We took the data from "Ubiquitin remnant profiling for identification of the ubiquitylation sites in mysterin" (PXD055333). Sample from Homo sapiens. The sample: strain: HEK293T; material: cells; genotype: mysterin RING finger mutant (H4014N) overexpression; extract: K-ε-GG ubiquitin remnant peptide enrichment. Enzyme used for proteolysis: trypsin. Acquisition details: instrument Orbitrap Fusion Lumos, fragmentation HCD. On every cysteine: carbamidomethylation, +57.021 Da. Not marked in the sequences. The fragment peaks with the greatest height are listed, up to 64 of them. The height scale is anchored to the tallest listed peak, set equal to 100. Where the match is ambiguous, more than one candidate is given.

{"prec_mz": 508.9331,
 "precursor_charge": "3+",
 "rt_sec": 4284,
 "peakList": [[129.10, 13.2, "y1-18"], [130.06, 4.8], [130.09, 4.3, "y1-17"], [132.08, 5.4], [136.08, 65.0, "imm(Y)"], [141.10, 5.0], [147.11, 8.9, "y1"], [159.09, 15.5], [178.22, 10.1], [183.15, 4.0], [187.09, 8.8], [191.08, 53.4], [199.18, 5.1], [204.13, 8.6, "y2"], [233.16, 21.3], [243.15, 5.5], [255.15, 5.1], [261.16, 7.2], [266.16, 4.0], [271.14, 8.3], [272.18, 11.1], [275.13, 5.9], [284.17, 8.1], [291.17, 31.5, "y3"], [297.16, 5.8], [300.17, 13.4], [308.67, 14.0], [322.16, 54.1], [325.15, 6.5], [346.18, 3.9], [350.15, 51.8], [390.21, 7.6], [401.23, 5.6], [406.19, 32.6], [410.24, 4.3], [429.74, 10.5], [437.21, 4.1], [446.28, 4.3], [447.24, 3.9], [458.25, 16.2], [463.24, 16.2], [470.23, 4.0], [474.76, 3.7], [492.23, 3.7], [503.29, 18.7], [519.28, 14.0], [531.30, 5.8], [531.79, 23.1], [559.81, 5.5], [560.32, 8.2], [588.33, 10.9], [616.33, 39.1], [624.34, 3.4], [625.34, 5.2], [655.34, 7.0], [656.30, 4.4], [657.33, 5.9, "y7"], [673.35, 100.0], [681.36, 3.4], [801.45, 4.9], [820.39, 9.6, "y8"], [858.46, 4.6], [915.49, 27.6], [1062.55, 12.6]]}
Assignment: FPSIFIYGHTASGK
Probability correct: 80%